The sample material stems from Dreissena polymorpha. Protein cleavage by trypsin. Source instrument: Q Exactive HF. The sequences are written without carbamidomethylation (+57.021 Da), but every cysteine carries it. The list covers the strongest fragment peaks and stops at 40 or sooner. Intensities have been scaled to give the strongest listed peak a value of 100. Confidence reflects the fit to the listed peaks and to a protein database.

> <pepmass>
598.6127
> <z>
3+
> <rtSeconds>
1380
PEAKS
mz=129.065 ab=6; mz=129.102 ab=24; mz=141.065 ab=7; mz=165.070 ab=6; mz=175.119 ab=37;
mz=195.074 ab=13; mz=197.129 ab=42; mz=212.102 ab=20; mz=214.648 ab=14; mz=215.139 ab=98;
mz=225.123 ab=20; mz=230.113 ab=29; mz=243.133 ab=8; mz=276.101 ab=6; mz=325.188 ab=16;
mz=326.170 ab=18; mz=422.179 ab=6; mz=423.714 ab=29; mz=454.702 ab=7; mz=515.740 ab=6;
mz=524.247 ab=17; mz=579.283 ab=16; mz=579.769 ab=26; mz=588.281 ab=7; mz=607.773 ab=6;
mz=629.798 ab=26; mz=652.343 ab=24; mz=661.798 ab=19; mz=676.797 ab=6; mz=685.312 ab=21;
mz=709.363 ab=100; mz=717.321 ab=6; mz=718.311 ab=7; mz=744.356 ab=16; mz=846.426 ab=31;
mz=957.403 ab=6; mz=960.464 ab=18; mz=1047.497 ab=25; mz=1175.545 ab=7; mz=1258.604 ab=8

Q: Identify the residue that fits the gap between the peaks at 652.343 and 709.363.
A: It works out to 57.020, which fits glycine (G) (residue mass 57.021).

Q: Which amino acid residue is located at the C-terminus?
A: The residue is arginine (R).

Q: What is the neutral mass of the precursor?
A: The expression (m/z − 1.00728) × 3 evaluates to 1792.816 Da.

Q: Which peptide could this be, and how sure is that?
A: ELTQM[Oxidation]QSNHGGGTYVR (prob. 99%)

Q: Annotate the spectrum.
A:
| m/z | ion |
|---|---|
| 175.119 | y1 |
| 212.102 | int(TQ-H2O) |
| 215.139 | a2 |
| 225.123 | b2-H2O |
| 230.113 | int(TQ) |
| 243.133 | b2 |
| 276.101 | int(QM[Oxidation]) |
| 326.170 | b3-H2O |
| 423.714 | y8^2 |
| 515.740 | y10-NH3^2 |
| 524.247 | y10^2 |
| 579.769 | y11-NH3^2 |
| 588.281 | y11^2 |
| 629.798 | y12-CH4SO^2 |
| 652.343 | y6 |
| 661.798 | y12^2 |
| 709.363 | y7 |
| 717.321 | y13-NH3^2 |
| 846.426 | y8 |
| 960.464 | y9 |
| 1047.497 | y10 |
| 1175.545 | y11 |